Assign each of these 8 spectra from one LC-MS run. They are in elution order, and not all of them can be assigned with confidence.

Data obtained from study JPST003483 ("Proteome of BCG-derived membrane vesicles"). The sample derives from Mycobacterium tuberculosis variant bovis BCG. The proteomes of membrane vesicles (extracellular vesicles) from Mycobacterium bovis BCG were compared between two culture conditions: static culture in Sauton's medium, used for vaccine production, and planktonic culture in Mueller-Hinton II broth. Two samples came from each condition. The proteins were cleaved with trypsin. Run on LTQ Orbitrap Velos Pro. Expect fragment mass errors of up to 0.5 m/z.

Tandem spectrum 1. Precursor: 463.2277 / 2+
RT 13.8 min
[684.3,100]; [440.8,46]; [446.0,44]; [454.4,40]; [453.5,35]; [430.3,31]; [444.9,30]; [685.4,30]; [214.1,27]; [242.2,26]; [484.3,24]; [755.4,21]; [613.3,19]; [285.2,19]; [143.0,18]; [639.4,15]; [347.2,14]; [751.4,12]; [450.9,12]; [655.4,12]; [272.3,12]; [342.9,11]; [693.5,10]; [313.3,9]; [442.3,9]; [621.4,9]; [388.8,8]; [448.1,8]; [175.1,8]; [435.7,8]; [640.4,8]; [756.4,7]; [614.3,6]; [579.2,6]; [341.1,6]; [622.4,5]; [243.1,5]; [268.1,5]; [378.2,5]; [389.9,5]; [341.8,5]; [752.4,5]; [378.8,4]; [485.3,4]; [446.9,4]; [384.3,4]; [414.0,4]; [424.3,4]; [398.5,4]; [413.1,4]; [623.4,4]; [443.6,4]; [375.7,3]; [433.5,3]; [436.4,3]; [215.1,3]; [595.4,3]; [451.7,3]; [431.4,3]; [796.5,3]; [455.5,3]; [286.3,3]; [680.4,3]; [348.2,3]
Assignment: (+57.02)-IAAEHGDR
How sure: fairly confident
Mods: carbamidomethylation on the N-terminus
Theoretical neutral mass: 924.4413 Da
Organism: Mycobacterium tuberculosis
Neutral mass: 924.441 Da
Ions assigned: a1+ 143.0, y1+ 175.1, a2+ 214.1, b2+ 242.2, y2-H2O+ 272.3, a3+ 285.2, b3+ 313.3, y6++ 342.9, y3+ 347.2, y7++ 378.2, b4-H2O+ 424.3, b4+ 442.3, p-H2O++ 454.4, y4+ 484.3, y4+ isotope 485.3, b5+ 579.2, y5+ 613.3, y5+ isotope 614.3, y6+ 684.3, y6+ isotope 685.4, b7+ 751.4, b7+ isotope 752.4, y7+ 755.4, y7+ isotope 756.4

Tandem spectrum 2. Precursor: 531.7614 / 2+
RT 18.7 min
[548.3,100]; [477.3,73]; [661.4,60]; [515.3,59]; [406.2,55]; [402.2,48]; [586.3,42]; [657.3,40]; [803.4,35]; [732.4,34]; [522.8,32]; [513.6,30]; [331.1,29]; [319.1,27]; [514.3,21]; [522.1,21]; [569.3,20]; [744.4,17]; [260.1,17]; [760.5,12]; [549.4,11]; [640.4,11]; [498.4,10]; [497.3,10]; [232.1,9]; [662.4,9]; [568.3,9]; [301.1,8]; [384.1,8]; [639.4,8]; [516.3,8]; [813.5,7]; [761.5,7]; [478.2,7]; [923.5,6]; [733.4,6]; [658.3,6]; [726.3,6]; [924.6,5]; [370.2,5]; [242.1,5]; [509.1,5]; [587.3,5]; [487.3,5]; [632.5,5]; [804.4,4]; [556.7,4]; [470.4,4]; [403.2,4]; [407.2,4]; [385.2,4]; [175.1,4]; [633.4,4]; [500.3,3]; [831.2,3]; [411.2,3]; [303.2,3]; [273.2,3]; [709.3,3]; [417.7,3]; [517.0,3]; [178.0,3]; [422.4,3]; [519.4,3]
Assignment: (+57.02)-SDAALAASSGR
How sure: leaning
Neutral mass: 1061.508 Da
Ions assigned: y1+ 175.1, a2+ or y2+ 232.1, b2-H2O+ 242.1, b2+ 260.1, y3-H2O+ 301.1, a3+ 303.2, y3+ 319.1, b3+ 331.1, b4-H2O+ 384.1, b4+ 402.2, b4+ isotope 403.2, y4+ 406.2, y4+ isotope 407.2, y5+ 477.3, y5+ isotope 478.2, b5-H2O+ 497.3, b5+ 515.3, b5+ isotope 516.3, p-H2O++ 522.8, y6+ 548.3, y6+ isotope 549.4, b6-H2O+ 568.3, b6+ 586.3, b6+ isotope 587.3, b7+ 657.3, b7+ isotope 658.3, y7+ 661.4, y7+ isotope 662.4, b8-H2O+ 726.3, y8+ 732.4, y8+ isotope 733.4, b8+ 744.4, y9+ 803.4, y9+ isotope 804.4, b9+ 831.2

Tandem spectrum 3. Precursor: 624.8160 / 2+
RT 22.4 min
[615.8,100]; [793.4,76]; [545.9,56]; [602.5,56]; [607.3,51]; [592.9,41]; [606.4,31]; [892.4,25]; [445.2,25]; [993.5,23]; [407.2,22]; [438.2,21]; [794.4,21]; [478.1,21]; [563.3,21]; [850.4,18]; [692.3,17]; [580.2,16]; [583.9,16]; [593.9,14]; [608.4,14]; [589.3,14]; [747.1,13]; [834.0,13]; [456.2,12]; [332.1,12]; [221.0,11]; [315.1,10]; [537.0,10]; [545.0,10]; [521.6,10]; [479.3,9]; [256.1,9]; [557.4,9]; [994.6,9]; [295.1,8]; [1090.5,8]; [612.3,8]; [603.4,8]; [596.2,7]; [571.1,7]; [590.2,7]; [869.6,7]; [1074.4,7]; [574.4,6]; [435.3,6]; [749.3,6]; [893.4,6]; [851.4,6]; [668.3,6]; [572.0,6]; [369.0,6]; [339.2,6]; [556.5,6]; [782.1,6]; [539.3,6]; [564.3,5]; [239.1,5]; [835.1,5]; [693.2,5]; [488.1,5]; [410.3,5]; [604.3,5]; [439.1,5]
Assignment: (+57.02)-TPTVTEQM(+15.99)LR
How sure: leaning
Neutral mass: 1247.617 Da
Ions assigned: b2-NH3+ 239.1, b2+ 256.1, b3-H2O+ 339.2, y3+ 435.3, b4-H2O+ 438.2, b4-H2O+ isotope 439.1, b4+ 456.2, b5-H2O+ 539.3, y9++ 545.9, b5+ 557.4, y4+ 563.3, y4+ isotope 564.3, p-H2O++ 615.8, b6-H2O+ 668.3, y5+ 692.3, y5+ isotope 693.2, y6+ 793.4, y6+ isotope 794.4, y7+ 892.4, y7+ isotope 893.4, y8+ 993.5, y8+ isotope 994.6, b9+ 1074.4, y9+ 1090.5

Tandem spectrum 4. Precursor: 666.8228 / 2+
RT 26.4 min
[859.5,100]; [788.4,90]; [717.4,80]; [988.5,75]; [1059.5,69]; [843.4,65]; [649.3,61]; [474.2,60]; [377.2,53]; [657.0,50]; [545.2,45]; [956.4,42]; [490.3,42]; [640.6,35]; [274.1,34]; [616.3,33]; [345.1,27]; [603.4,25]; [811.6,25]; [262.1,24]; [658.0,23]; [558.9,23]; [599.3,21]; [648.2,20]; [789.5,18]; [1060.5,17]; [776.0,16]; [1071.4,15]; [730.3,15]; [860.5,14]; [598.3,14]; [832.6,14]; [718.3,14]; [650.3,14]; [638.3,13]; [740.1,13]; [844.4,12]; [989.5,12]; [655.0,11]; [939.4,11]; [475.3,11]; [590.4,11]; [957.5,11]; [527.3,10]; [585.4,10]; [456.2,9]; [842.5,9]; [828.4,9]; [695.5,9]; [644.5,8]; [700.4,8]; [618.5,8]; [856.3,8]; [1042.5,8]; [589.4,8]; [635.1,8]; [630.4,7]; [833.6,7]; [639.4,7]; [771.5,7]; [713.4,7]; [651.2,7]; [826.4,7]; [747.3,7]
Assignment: (+57.02)-TDAEAANLIDSR
How sure: tentative
Close rivals: TD(+57.02)AEAANLIDSR (doubtful)
Neutral mass: 1331.631 Da
Ions assigned for the first candidate: y2+ 262.1, b2+ 274.1, b3+ 345.1, y3+ 377.2, b4-H2O+ 456.2, b4+ 474.2, b4+ isotope 475.3, y4+ 490.3, b5+ 545.2, b6-H2O+ 598.3, y5+ 603.4, b6+ 616.3, y6-NH3+ 700.4, b7-NH3+ 713.4, y6+ 717.4, y6+ isotope 718.3, b7+ 730.3, y7-NH3+ 771.5, y7+ 788.4, y7+ isotope 789.5, b8-NH3+ 826.4, b8+ 843.4, b8+ isotope 844.4, y8+ 859.5, y8+ isotope 860.5, b9-NH3+ 939.4, b9+ 956.4, b9+ isotope 957.5, y9+ 988.5, y9+ isotope 989.5, y10-NH3+ 1042.5, y10+ 1059.5, y10+ isotope 1060.5, b10+ 1071.4

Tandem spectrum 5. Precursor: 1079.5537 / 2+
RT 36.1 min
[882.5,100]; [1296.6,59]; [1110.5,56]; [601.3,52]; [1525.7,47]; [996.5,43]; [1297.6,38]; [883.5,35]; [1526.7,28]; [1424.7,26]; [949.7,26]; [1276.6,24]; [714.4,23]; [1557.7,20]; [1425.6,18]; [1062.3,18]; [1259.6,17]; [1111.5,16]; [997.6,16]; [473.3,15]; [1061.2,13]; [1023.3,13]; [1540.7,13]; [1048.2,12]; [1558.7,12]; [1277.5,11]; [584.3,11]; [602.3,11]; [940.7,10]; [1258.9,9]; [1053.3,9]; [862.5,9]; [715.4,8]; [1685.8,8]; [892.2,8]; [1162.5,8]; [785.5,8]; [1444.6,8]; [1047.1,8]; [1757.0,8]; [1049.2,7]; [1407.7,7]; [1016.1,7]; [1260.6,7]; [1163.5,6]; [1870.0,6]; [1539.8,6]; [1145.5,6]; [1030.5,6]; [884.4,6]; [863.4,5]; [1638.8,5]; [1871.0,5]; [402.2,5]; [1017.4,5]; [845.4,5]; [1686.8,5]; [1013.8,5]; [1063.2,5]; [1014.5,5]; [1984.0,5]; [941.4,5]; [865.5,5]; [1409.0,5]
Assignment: IFN(+0.98)GSITQWNNPAIQALNR
How sure: fairly confident
Mods: deamidation on N3
Theoretical neutral mass: 2157.0967 Da
Organism: Mycobacterium tuberculosis
Neutral mass: 2157.093 Da
Ions assigned: y3+ 402.2, y4+ 473.3, y5-NH3+ 584.3, y5+ 601.3, y5+ isotope 602.3, y6+ 714.4, y6+ isotope 715.4, y7+ 785.5, b8-NH3+ 845.4, b8+ 862.5, y8-NH3+ 865.5, y8+ 882.5, y8+ isotope 883.5, y16++ 892.2, y17++ 949.7, y9+ 996.5, y9+ isotope 997.6, y18++ 1023.3, b9-H2O+ 1030.5, y10+ 1110.5, y10+ isotope 1111.5, b10-NH3+ 1145.5, b10+ 1162.5, b10+ isotope 1163.5, b11+ 1276.6, b11+ isotope 1277.5, y11+ 1296.6, y11+ isotope 1297.6, y12-NH3+ 1407.7, y12+ 1424.7, y12+ isotope 1425.6, b13+ 1444.6, y13+ 1525.7, y13+ isotope 1526.7, b14-H2O+ 1539.8, b14-NH3+ 1540.7, b14+ 1557.7, b14+ isotope 1558.7, y14+ 1638.8, b15+ 1685.8, b15+ isotope 1686.8, b17+ 1870.0, b17+ isotope 1871.0, b18+ 1984.0

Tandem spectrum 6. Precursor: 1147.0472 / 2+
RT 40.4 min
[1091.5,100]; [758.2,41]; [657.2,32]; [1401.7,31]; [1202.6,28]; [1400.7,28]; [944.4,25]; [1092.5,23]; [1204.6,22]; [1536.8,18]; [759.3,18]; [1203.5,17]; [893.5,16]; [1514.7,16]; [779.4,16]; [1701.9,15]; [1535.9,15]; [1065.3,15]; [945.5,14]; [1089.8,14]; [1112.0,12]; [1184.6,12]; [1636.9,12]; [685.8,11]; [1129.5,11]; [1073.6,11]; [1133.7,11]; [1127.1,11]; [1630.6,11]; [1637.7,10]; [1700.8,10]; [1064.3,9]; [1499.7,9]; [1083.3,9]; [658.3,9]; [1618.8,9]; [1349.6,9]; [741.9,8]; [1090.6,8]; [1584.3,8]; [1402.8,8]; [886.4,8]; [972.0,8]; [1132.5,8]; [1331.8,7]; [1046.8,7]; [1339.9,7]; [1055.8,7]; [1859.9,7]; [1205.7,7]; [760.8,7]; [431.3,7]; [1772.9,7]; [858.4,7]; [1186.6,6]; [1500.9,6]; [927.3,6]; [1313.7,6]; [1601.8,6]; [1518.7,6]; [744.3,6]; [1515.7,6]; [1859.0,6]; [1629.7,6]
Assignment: VSTFSAADNPVIFWTPEHGAF
How sure: confident
Mods: none
Theoretical neutral mass: 2292.0851 Da
Neutral mass: 2292.080 Da
Peptide ends: one end was not made by the enzyme
Ions assigned: y4+ 431.3, y6+ 657.2, y6+ isotope 658.3, y7+ 758.2, y7+ isotope 759.3, b8+ 779.4, y16++ 886.4, b9+ 893.5, y8-NH3+ 927.3, y8+ 944.4, y8+ isotope 945.5, y9-H2O+ 1073.6, b11+ 1089.8, b11+ isotope 1090.6, y9+ 1091.5, y9+ isotope 1092.5, b12-H2O+ 1184.6, y10-H2O+ 1186.6, b12+ 1202.6, b12+ isotope 1203.5, y10+ 1204.6, y10+ isotope 1205.7, b13-H2O+ 1331.8, b13+ 1349.6, y12+ 1400.7, y13+ 1514.7, y13+ isotope 1515.7, b14-NH3+ 1518.7, b14+ 1535.9, b15-H2O+ 1618.8, y14+ 1629.7, b15+ 1636.9, y15+ 1700.8, y17+ 1859.0, y17+ isotope 1859.9

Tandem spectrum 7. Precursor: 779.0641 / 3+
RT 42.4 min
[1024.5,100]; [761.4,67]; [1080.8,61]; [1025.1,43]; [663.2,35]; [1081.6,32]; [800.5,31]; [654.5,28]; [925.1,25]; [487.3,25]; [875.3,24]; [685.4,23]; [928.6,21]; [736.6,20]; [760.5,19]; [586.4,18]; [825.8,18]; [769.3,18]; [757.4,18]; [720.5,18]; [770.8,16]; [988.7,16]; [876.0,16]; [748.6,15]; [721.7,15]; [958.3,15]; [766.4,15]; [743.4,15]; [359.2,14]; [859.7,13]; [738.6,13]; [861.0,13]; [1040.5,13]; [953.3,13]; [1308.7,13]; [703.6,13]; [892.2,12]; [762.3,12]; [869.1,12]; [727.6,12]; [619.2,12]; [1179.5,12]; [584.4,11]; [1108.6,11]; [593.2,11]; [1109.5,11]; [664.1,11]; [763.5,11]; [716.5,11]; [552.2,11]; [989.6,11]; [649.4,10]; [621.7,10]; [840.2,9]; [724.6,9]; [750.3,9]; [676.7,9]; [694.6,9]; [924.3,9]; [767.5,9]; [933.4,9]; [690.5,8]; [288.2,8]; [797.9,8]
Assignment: AAIN(+0.98)GDFVM(+15.99)TAAEVQDVVQALR
How sure: fairly confident
Mods: deamidation on N4 and oxidation on M9
Theoretical neutral mass: 2334.1526 Da
Neutral mass: 2334.170 Da
Ions assigned: y2+ 288.2, y3+ 359.2, y4+ 487.3, y5+ 586.4, y6+ 685.4, a8+ 761.4, y7+ 800.5, b18++ 925.1, y8+ 928.6, b20++ 1024.5, y19++ 1040.5, b21++ 1080.8, b11+ 1108.6, b12+ 1179.5, b13+ 1308.7

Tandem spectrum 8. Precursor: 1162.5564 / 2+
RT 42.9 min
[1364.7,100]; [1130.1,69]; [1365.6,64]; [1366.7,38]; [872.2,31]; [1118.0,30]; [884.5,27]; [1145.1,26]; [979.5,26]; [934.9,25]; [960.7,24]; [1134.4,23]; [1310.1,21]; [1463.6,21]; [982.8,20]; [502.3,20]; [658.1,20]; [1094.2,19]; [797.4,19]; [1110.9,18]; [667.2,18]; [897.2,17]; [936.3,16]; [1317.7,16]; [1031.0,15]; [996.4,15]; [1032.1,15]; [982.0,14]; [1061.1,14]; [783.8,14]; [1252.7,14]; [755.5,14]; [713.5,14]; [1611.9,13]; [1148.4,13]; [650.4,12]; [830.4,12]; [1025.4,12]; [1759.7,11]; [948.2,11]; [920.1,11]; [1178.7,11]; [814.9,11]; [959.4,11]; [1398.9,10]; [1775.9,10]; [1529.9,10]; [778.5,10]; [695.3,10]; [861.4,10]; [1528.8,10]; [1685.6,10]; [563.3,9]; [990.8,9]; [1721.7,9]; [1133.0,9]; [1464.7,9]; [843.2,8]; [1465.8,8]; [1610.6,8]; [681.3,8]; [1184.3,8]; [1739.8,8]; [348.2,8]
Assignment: EIEVLEFVPAADVDPMMFDR with an M+1 precursor
How sure: tentative
Neutral mass: 2323.098 Da (M+1 peak)
Ions assigned: y5-H2O+ 681.3, b6-H2O+ 695.3, b6+ 713.5, b8+ 959.4, y12+ 1364.7, y12+ isotope 1365.6, y13+ 1463.6, y13+ isotope 1464.7, y14+ 1610.6, y15-H2O+ 1721.7, y15+ 1739.8